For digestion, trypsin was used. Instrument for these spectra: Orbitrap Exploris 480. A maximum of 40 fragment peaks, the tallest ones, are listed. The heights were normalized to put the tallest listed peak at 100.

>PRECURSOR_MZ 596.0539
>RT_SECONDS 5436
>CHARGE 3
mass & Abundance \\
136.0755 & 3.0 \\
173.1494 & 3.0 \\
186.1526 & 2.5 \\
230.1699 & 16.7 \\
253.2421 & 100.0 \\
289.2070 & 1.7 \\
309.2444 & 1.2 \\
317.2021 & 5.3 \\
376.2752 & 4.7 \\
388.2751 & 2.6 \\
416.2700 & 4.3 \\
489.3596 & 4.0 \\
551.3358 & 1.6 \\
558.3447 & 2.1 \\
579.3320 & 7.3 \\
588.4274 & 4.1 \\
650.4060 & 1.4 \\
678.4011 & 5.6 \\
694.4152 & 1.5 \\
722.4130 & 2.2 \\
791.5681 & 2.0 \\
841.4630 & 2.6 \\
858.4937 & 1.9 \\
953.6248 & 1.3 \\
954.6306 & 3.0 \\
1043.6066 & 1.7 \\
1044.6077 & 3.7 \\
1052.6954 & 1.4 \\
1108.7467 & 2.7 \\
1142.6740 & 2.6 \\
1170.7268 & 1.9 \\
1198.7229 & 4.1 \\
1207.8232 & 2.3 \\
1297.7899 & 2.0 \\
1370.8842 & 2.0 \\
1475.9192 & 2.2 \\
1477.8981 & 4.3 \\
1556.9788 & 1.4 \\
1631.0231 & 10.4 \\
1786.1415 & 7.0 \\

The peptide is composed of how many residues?
9 residues.

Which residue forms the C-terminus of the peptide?
Lysine, i.e. K.

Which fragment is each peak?
376.28 y1 +K[TMT6plex]
489.36 y2 +L
588.43 y3 +V
1108.75 y5 +YK[TMT6plex]
1207.82 y6 +V
1370.88 y7 +Y
317.20 b1 +[TMT6plex]-S
416.27 b2 +V
579.33 b3 +Y
678.40 b4 +V
841.46 b5 +Y
1198.72 b6 +K[TMT6plex]
1297.79 b7 +V
289.21 a1
388.28 a2
551.34 a3
650.41 a4
1170.73 a6
1786.14 precursor
136.08 immonium Y
230.17 intact tag

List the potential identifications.
[TMT6plex]-SVYVYK[TMT6plex]VLK[TMT6plex]
Assignment confidence: 0.99
Next best: none found

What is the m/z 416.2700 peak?
Ion b2 is the peak at m/z 416.2700: the first 2 residues (SV), charge 1+.

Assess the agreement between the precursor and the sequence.
Theoretical m/z = 596.0530, thus error = +1.4 ppm.